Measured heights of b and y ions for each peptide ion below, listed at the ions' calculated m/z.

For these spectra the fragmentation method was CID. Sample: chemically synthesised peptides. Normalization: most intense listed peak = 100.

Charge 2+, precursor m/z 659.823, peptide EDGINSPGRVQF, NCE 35
245.077		2 "b2+"
294.145		11 "y2+"
302.098		4 "b3+"
352.198		3 "y6++"
393.213		10 "y3+"
415.182		8 "b4+"
452.735		2 "y8++"
463.720		2 "b9++"
509.277		1 "y9++"
513.254		6 "b10++"
529.225		12 "b5+"
537.788		18 "y10++"
549.314		3 "y4+"
577.283		52 "b11++"
595.302		3 "y11++"
606.336		7 "y5+"
616.257		13 "b6+"
703.389		100 "y6+"
713.310		1 "b7+"
790.421		44 "y7+"
904.464		46 "y8+"
926.433		16 "b9+"
1017.548		2 "y9+"
1025.501		23 "b10+"
1074.569		3 "y10+"
1153.560		2 "b11+"

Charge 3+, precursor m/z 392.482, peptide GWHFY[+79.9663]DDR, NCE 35
175.119		6 "y1+"
191.087		10 "b3++"
244.108		10 "b2+"
264.621		2 "b4++"
290.146		18 "y2+"
324.605		3 "y4++"
381.167		10 "b3+"
386.136		28 "b5++"
398.139		2 "y5++"
405.173		26 "y3+"
443.650		5 "b6++"
466.669		100 "y6++"
501.163		3 "b7++"
528.235		7 "b4+"
559.708		11 "y7++"
648.203		8 "y4+"
771.265		1 "b5+"
795.271		1 "y5+"

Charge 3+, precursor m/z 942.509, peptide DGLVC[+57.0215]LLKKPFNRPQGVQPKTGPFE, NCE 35
286.140		3 "b3+"
295.129		3 "y2+"
385.208		6 "b4+"
388.203		1 "y7++"
392.182		12 "y3+"
449.203		9 "y4+"
450.255		3 "b8++"
452.232		3 "y8++"
501.766		4 "y9++"
514.302		3 "b9++"
545.239		3 "b5+"
550.251		15 "y5+"
636.363		3 "b11++"
642.833		6 "y12++"
658.323		13 "b6+"
678.346		4 "y6+"
693.384		3 "b12++"
720.883		7 "y13++"
771.407		29 "b7+"
775.398		37 "y7+"
777.905		44 "y14++"
819.961		9 "b14++"
851.439		24 "y15++"
899.502		100 "b8+"
912.501		16 "b16++"
962.035		10 "b17++"
964.013		78 "y17++"
1002.525		1 "y9+"
1026.065		72 "b18++"
1027.597		68 "b9+"
1059.547		4 "y10+"
1074.591		6 "b19++"
1084.602		47 "y19++"
1124.650		3 "b10+"
1138.638		53 "b20++"
1141.144		24 "y20++"
1187.605		3 "y11+"
1189.162		7 "b21++"
1217.673		31 "b22++"
1221.160		47 "y21++"
1266.199		3 "b23++"
1270.694		12 "y22++"
1271.718		3 "b11+"
1284.658		12 "y12+"
1327.236		3 "y23++"
1339.734		6 "b24++"
1355.747		3 "y24++"
1440.759		7 "y13+"
1541.862		7 "b13+"
1554.802		3 "y14+"
1798.923		1 "y16+"

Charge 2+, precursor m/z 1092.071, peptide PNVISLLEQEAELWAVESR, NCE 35
311.171		4 "b3+"
391.194		31 "y3+"
424.255		11 "b4+"
490.262		27 "y4+"
511.287		4 "b5+"
561.299		83 "y5+"
624.372		11 "b6+"
659.325		2 "y11++"
737.456		15 "b7+"
747.378		100 "y6+"
860.462		60 "y7+"
866.498		19 "b8+"
880.447		4 "y15++"
936.989		2 "y16++"
986.523		4 "y17++"
989.505		49 "y8+"
994.557		22 "b9+"
1043.544		2 "y18++"
1060.542		71 "y9+"
1123.599		22 "b10+"
1189.585		45 "y10+"
1194.636		24 "b11+"
1317.643		44 "y11+"
1323.679		40 "b12+"
1436.763		59 "b13+"
1446.686		63 "y12+"
1559.770		37 "y13+"
1622.842		46 "b14+"
1672.854		11 "y14+"
1693.880		24 "b15+"
1759.886		35 "y15+"
1792.948		33 "b16+"
1872.970		6 "y16+"
1921.991		9 "b17+"

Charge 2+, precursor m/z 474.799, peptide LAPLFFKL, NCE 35
185.128		7 "b2+"
382.739		100 "y6++"
395.265		1 "b4+"
407.265		1 "y3+"
409.252		4 "b7++"
542.334		1 "b5+"
554.334		2 "y4+"
689.402		2 "b6+"
764.471		24 "y6+"
817.497		4 "b7+"

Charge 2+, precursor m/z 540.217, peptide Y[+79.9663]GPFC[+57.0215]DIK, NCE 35
260.197		41 "y2+"
301.058		9 "b2+"
375.224		20 "y3+"
390.191		100 "y6++"
398.111		8 "b3+"
418.702		6 "y7++"
535.254		21 "y4+"
545.180		1 "b4+"
682.323		22 "y5+"
705.210		17 "b5+"
779.376		46 "y6+"
820.237		31 "b6+"
836.397		12 "y7+"
933.321		39 "b7+"

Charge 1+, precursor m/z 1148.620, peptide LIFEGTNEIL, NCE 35
503.286		3 "b4+"
560.308		2 "b5+"
589.319		1 "y5+"
646.341		5 "y6+"
661.356		10 "b6+"
775.398		18 "b7+"
904.441		79 "b8+"
922.452		32 "y8+"
1017.525		100 "b9+"

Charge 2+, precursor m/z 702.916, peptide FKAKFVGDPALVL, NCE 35
231.170		2 "y2+"
276.171		3 "b2+"
347.208		1 "b3+"
475.303		3 "b4+"
512.344		21 "y5+"
529.816		1 "y10++"
531.293		5 "b10++"
565.334		1 "y11++"
587.835		57 "b11++"
622.371		5 "b5+"
627.371		4 "y6+"
629.382		2 "y12++"
637.369		100 "b12++"
684.393		12 "y7+"
721.440		13 "b6+"
778.461		3 "b7+"
783.461		2 "y8+"
893.488		35 "b8+"
930.529		3 "y9+"
1058.625		2 "y10+"
1061.578		5 "b10+"
1129.662		5 "y11+"
1174.662		12 "b11+"

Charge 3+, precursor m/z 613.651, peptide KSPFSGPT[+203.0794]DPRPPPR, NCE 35
351.184		1 "b7++"
360.219		100 "y6++"
466.277		10 "y4+"
646.833		2 "y10++"
690.349		2 "y11++"
719.431		5 "y6+"
812.410		6 "y13++"
855.926		5 "y14++"
1120.516		27 "b9+"

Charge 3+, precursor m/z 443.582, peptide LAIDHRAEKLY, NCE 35
182.081		3 "y1+"
185.128		10 "b2+"
295.165		2 "y2+"
353.703		1 "b6++"
390.224		2 "y6++"
413.239		7 "b4+"
423.260		2 "y3+"
458.754		55 "y7++"
516.267		11 "y8++"
517.791		4 "b9++"
550.298		2 "b5+"
572.809		100 "y9++"
608.328		27 "y10++"
706.399		1 "b6+"